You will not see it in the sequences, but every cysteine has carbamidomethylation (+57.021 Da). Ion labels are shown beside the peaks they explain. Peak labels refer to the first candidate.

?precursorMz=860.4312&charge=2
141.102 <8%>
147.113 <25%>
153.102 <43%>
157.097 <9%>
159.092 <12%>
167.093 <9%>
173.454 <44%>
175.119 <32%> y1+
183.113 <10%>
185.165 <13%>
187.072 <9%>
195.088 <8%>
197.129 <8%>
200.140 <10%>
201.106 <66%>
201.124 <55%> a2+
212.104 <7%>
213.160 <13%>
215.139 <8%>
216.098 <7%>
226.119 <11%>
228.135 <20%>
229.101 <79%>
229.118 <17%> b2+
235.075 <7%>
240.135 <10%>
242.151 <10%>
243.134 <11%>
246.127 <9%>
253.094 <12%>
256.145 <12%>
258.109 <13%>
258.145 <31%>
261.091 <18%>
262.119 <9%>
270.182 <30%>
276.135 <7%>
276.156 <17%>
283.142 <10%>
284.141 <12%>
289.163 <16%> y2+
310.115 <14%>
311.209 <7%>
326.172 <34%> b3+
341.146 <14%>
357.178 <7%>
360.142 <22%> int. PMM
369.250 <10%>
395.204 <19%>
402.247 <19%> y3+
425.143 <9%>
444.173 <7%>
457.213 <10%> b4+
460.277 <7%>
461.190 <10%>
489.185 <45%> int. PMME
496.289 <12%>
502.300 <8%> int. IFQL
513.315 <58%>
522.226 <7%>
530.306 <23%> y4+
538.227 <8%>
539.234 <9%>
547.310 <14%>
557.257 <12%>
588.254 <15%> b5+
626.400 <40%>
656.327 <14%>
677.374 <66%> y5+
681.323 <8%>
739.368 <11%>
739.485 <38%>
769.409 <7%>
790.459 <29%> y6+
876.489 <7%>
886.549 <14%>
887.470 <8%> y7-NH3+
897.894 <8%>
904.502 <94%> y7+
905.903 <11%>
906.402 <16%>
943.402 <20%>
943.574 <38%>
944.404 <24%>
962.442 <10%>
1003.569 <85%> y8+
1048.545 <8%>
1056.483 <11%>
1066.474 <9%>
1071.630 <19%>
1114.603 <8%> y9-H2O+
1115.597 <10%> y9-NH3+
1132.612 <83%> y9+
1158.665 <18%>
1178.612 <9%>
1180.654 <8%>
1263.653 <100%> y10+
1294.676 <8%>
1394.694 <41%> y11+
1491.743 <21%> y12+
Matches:
* DLPMMEVNIFQLNR: 99%
PTMs: none
Precursor mass error: -0.3 ppm
Explained intensity: 41%
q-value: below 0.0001
Protein match: Rhodanese-like protein (HMPREF0397_1546, D5REB1)
Protein positions: 44-57
Organism: Fusobacterium nucleatum
Order not fixed by the main ion series: D1-L2

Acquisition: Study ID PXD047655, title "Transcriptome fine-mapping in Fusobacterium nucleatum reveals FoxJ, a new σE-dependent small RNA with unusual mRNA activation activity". Species of origin: Fusobacterium nucleatum subsp. nucleatum ATCC 23726. Experimental condition: strain: ATCC 23726; material: cells; genome: NZ_CP028109.1. The digest was prepared with trypsin. The instrument was Orbitrap Fusion, and the fragmentation method was HCD.